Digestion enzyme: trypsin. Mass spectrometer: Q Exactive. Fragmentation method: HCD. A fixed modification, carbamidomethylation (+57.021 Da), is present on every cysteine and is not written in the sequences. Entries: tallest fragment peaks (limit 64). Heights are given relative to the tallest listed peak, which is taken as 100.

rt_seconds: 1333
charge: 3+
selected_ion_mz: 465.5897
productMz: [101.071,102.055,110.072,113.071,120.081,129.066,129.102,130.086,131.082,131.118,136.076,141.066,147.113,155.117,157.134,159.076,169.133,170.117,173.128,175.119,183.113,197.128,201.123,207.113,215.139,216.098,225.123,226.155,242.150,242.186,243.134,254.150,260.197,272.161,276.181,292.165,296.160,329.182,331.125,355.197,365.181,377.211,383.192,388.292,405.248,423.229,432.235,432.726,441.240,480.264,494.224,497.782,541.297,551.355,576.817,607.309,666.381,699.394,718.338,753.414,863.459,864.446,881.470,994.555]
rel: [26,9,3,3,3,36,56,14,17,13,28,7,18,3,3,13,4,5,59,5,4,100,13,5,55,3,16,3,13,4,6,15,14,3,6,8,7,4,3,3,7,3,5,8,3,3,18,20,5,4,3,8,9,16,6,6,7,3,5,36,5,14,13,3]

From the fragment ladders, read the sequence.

Converting the precursor at m/z 465.5897 (3+) to neutral mass gives 1393.747 Da.

y series from the C-terminal end, starting value H2O + H+ (19.018):
y1 147.113: +128.095 = K
y2 260.197: +113.084 = L/I
y3 388.292: +128.095 = K
y4 551.355: +163.063 = Y
y5 666.381: +115.026 = D
y6 753.414: +87.033 = S
y7 881.470: +128.056 = Q
y8 994.555: +113.085 = L/I
From the last y ion to the intact peptide (MH+): 400.20 = an open gap

That gives (400.20 Da)LQSDYKLK; these steps do not settle the rest. Read L as L or I.

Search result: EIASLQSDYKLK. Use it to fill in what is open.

400.20 = EIAS (calculated 400.196)
Its calculated mass is 1393.745 Da, and the precursor gives 1393.747.

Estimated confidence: 99%
Fragment ions: y_1 = 147.11; y_2 = 260.20; y_3 = 388.29; y_4 = 551.36; y_4^2 = 276.18; y_5 = 666.38; y_6 = 753.41; y_6^2 = 377.21; y_7 = 881.47; y_7^2 = 441.24; y_8 = 994.56; y_8^2 = 497.78; y_9^2 = 541.30; y_10^2 = 576.82; b_2 = 243.13; y_1-18 = 129.10; y_1-17 = 130.09; y_2-18 = 242.19; y_7-18 = 863.46; y_7-17 = 864.45; y_7-18^2 = 432.24; y_7-17^2 = 432.73; b_2-18 = 225.12; b_3-18 = 296.16; b_4-18 = 383.19; a_1 = 102.06; a_2 = 215.14; int. AS-28 = 131.08; int. AS-18 = 141.07; int. AS = 159.08; int. SL-28 = 173.13; int. SL-18 = 183.11; int. SL = 201.12; int. QS = 216.10; int. LQ = 242.15; int. IAS-18 = 254.15; int. IAS = 272.16; int. YK = 292.17; int. SLQ = 329.18; int. QSD = 331.13; int. YKL = 405.25; int. SDYK = 494.22; imm(Q) = 101.07; imm(Y) = 136.08